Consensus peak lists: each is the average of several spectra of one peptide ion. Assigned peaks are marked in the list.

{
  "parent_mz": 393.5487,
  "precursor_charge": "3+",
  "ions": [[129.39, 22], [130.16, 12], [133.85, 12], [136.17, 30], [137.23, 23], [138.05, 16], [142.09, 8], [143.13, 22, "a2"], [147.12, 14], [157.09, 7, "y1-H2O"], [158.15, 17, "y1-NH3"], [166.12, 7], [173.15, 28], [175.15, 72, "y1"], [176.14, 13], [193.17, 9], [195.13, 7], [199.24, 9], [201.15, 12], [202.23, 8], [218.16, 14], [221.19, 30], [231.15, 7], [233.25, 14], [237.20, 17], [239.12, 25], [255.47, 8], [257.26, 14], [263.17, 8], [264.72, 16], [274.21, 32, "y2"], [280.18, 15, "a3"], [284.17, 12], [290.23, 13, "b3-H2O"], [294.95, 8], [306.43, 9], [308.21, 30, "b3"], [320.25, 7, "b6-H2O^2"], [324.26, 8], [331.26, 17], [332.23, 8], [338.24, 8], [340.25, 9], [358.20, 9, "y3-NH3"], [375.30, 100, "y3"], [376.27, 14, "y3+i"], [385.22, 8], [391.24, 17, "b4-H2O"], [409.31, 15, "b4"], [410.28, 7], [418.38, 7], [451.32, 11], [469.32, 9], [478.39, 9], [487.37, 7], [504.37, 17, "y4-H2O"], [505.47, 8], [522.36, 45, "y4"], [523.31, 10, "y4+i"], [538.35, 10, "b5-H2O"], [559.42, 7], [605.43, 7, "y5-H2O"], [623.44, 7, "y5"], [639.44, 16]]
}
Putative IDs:
#1 AVHTFTFTVR: 99%
Share of listed intensity explained: 46%
Cleavages seen: 7 of 9
Order not shown by the fragments: A1-H3

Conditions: The sample analysed here came from Zea mays. The peptide ions were fragmented by HCD. Fragment tolerance: 0.5 m/z.